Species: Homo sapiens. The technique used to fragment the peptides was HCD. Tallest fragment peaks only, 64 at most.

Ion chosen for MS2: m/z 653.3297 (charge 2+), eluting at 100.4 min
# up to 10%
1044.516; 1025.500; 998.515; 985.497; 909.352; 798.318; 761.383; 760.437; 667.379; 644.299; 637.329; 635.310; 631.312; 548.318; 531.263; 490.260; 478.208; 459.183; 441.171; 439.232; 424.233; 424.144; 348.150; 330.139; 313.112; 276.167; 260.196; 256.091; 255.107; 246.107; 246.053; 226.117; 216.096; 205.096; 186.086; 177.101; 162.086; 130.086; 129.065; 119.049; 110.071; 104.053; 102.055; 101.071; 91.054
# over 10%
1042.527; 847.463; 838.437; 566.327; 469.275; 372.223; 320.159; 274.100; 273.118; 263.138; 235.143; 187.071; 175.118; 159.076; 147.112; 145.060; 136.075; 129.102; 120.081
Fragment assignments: 147.112 [y1], 372.223 [y3], 469.275 [y4], 566.327 [y5], 667.379 [y6], 838.437 [y8], 985.497 [y9], 1042.527 [y10], 263.138 [b2], 320.159 [b3], 129.102 [y1-H2O], 130.086 [y1-NH3], 1025.500 [y10-NH3], 235.143 [a2], 177.101 [GF-CO internal], 205.096 [GF internal], 216.096 [NT internal], 226.117 [PQ internal], 255.107 [GNT-H2O internal], 273.118 [GNT internal], 101.071 [Q immonium], 120.081 [F immonium], 136.075 [Y immonium]
Candidate peptides:
- YVGFGNTPPPQK isolated at M+1 - 90%
Explained intensity: 63%
Bonds covered: 8 of 11
Source protein: ADP-ribosylation factor GTPase-activating protein 1 (ARFGAP1, Q8N6T3)
Taxon: Homo sapiens
Measured neutral mass: 1304.645 Da (M+1 peak)